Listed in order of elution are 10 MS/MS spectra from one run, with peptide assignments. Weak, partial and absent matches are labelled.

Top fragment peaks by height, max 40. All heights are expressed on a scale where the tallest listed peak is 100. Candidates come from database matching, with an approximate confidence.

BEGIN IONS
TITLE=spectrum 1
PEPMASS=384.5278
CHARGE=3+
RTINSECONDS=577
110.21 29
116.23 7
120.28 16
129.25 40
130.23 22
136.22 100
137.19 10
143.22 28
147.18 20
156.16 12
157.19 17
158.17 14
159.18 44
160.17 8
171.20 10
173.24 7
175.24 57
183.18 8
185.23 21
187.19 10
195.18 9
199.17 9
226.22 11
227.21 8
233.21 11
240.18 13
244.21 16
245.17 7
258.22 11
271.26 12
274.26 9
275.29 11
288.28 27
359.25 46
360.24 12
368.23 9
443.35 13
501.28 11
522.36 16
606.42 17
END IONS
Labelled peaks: 136.22 [imm(Y)], 157.19 [y1-H2O], 175.24 [y1], 240.18 [b2-H2O], 258.22 [b2], 271.26 [y2-NH3], 288.28 [y2], 359.25 [y3], 360.24 [y3+i], 368.23 [b3-H2O], 501.28 [b4], 522.36 [y4]
Candidate sequences:
1. KEQDEYALR (confidence 95%)

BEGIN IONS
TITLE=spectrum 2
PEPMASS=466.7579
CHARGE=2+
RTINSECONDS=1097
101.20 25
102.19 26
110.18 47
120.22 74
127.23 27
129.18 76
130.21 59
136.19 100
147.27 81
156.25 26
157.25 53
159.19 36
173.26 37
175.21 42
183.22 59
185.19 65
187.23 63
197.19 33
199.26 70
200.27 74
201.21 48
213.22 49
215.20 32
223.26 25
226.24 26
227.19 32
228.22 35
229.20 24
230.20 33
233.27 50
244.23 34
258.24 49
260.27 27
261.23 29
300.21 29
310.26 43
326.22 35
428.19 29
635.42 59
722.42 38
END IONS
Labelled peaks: 129.18 [y1-H2O], 136.19 [imm(Y)], 147.27 [y1], 183.22 [a2], 310.26 [y2], 635.42 [y5], 722.42 [y6]
Candidate sequences:
1. IPSPDIYK (confidence 75%)

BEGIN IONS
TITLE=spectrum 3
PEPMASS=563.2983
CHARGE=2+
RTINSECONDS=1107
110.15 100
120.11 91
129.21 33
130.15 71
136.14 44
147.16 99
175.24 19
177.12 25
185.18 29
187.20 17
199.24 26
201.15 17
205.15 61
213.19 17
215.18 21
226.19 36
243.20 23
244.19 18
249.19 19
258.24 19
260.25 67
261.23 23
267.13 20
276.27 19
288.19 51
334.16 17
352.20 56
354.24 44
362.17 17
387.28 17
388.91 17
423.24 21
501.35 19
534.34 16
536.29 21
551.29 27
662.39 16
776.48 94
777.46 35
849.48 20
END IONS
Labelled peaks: nothing assigned
Candidate sequences: unidentified

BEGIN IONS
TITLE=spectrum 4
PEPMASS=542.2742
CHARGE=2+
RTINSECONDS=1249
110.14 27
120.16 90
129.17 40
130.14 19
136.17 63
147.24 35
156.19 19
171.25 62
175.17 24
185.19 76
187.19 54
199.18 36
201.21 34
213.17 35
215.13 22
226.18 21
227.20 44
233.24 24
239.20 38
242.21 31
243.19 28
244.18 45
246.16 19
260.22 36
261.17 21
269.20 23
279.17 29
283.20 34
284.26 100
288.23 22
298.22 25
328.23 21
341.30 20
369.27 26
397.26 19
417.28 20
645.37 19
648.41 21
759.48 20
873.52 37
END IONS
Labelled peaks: nothing assigned
Candidate sequences: no reliable match

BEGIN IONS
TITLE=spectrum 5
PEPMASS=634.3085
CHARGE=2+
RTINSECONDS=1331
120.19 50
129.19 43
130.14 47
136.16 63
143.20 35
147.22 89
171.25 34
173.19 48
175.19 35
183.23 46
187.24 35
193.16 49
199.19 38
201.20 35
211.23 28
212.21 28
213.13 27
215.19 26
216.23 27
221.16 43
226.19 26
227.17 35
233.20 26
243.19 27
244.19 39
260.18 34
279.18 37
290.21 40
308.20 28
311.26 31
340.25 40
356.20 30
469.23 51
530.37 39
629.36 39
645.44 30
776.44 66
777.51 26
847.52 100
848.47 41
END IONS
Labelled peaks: 136.16 [imm(Y)], 175.19 [y1], 193.16 [a2], 221.16 [b2], 290.21 [b3-H2O], 308.20 [b3], 530.37 [y5], 645.44 [y6], 776.44 [y7], 777.51 [y7+i], 847.52 [y8], 848.47 [y8+i]
Candidate sequences:
1. GYSIAMDNAVAR (confidence 98%)

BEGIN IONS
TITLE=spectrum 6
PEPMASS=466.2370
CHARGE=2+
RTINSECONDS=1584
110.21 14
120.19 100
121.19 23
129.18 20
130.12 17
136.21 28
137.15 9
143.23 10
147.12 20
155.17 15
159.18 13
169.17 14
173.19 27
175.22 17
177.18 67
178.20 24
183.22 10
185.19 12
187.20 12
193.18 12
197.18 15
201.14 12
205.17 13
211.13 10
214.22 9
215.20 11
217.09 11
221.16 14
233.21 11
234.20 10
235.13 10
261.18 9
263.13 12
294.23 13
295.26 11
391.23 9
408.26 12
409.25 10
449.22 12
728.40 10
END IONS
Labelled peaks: 120.19 [imm(F)], 129.18 [y1-H2O], 136.21 [imm(Y)], 147.12 [y1], 177.18 [a2], 187.20 [b2-H2O], 205.17 [b2], 294.23 [y2], 391.23 [y3-NH3], 408.26 [y3]
Candidate sequences:
1. GFGYVNFK (confidence 65%)

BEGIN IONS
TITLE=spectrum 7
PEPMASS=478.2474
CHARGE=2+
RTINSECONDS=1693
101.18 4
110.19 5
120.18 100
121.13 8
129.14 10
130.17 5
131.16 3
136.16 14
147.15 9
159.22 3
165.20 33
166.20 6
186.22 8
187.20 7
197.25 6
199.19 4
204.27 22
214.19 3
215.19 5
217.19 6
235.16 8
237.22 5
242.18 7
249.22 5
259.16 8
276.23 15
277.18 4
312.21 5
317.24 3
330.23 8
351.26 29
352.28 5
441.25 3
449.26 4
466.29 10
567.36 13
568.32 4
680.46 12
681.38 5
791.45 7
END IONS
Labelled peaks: 129.14 [y1-H2O], 147.15 [y1], 186.22 [y2-H2O], 204.27 [y2], 259.16 [b2-NH3], 276.23 [b2], 351.26 [y3], 352.28 [y3+i], 449.26 [y4-NH3], 466.29 [y4], 567.36 [y5], 568.32 [y5+i], 680.46 [y6], 681.38 [y6+i]
Candidate sequences:
1. FQITDFGK (confidence 98%)

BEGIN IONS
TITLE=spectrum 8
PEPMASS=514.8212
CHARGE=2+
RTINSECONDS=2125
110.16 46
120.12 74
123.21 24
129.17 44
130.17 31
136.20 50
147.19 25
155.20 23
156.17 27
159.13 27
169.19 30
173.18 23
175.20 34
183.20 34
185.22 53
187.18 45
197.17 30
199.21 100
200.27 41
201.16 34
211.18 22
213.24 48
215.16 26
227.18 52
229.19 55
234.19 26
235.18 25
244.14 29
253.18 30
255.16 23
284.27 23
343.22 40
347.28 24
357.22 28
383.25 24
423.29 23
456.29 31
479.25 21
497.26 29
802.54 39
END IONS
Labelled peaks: 129.17 [y1-H2O], 147.19 [y1], 199.21 [a2], 227.18 [b2], 234.19 [y2], 347.28 [y3], 423.29 [b4-H2O], 802.54 [y7]
Candidate sequences:
1. ILVDQLLSK (confidence 75%)

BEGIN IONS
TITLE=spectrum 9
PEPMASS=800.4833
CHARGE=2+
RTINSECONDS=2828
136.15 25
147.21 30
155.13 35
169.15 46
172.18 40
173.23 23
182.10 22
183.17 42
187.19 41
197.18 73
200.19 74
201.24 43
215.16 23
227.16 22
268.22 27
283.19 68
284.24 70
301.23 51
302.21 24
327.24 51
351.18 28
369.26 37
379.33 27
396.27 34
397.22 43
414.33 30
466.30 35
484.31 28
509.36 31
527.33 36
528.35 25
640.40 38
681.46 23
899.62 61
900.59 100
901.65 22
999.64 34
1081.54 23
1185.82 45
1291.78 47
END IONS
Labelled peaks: nothing assigned
Candidate sequences: not identified

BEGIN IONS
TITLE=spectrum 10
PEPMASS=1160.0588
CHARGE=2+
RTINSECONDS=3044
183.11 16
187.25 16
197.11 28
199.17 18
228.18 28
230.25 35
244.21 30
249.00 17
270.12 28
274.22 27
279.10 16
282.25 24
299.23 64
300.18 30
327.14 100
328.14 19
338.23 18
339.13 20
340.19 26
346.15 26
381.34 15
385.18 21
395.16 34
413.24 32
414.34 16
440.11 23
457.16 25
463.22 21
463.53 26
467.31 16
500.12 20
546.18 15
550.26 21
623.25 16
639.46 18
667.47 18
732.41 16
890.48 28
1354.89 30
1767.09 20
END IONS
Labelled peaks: 244.21 [y2-H2O], 346.15 [b3], 463.22 [y5], 500.12 [b5-H2O], 550.26 [y6], 732.41 [b7], 890.48 [y9]
Candidate sequences:
1. DDDATLTQLAQAWLNISSGGDK (confidence 60%)

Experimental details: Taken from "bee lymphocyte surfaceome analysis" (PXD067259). Source organism: Apis mellifera. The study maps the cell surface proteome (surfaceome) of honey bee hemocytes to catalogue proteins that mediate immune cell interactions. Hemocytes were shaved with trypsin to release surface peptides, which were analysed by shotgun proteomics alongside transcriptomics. Hemolymph hemocytes pelleted, washed with EDTA-DPBS or EDTA-ABC, cell-surface shaving with trypsin 1 h at 37°C, supernatant further digested 16 h, Omix tip cleanup; nano LC (uPAC column) on Orbitrap Exploris 240, 60 min DDA shotgun. Recorded for this sample: material: hemocytes; extract: cell-surface tryptic shaving peptides. The proteins underwent trypsin digestion. Instrument used: Orbitrap Exploris 240. Fragmentation used: HCD. Low-resolution MS/MS; allow 0.5 m/z on fragment masses.